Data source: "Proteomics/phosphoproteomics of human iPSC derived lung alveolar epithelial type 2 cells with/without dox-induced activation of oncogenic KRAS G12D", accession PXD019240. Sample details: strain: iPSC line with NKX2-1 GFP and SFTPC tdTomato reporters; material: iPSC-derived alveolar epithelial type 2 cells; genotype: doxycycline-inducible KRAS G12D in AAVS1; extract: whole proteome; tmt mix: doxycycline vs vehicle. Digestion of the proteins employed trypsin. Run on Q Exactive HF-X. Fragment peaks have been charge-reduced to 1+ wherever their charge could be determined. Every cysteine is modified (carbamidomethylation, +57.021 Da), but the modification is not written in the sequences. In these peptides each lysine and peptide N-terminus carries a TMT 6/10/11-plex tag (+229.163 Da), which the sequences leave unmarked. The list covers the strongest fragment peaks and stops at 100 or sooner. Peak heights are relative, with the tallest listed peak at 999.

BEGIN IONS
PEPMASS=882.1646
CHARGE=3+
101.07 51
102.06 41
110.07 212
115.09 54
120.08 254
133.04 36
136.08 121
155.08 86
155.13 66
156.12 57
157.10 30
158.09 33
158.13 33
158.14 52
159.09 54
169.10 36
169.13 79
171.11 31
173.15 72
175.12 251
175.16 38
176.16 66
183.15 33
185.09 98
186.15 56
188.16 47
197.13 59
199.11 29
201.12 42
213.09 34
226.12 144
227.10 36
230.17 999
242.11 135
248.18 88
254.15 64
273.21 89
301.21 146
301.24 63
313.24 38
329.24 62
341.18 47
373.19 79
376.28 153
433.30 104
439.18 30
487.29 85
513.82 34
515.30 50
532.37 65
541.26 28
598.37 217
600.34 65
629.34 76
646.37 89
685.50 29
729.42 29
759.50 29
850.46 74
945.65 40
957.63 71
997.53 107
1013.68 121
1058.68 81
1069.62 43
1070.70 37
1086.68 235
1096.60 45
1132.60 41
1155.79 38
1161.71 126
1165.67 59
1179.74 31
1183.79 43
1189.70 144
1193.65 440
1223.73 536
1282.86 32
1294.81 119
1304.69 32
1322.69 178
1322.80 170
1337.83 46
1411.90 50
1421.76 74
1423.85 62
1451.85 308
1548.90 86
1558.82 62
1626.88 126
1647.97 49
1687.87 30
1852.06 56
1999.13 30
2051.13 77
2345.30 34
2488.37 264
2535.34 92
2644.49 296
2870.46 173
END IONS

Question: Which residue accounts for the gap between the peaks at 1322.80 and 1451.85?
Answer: Here the gap is 129.05, a match for glutamate (E) with its residue mass of 129.04.

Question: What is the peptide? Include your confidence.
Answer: AWLKEHVEPVFGFPQFVR (confidence 0.99)

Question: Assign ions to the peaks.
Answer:
175.12  y1
646.37  y5
850.46  y7
997.53  y8
1096.60  y9
1193.65  y10
1322.69  y11
1421.76  y12
1558.82  y13
1687.87  y14
301.21  b1
487.29  b2
957.63  b4
1086.68  b5
1223.73  b6
1322.80  b7
1451.85  b8
1548.90  b9
1647.97  b10
1852.06  b12
1999.13  b13
158.09  y1-NH3
629.34  y5-NH3
1304.69  y11-H2O
273.21  a1
1058.68  a5
1294.81  a7
1423.85  a8
2644.49  precursor
373.19  int(FPQ)
101.07  imm. Q
102.06  imm. E
110.07  imm. H
120.08  imm. F
159.09  imm. W
230.17  intact tag

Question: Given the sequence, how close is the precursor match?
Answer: Theoretical m/z = 882.1650, thus error = -0.4 ppm.

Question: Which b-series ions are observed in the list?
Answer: b1, b2, b4, b5, b6, b7, b8, b9, b10, b12 and b13.

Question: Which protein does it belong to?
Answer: Ribonuclease H2 subunit A (RNASEH2A, O75792), residues 218 to 235.

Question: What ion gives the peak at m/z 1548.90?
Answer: What appears at m/z 1548.90 is b9, namely the first 9 residues (AWLKEHVEP), charge 1+.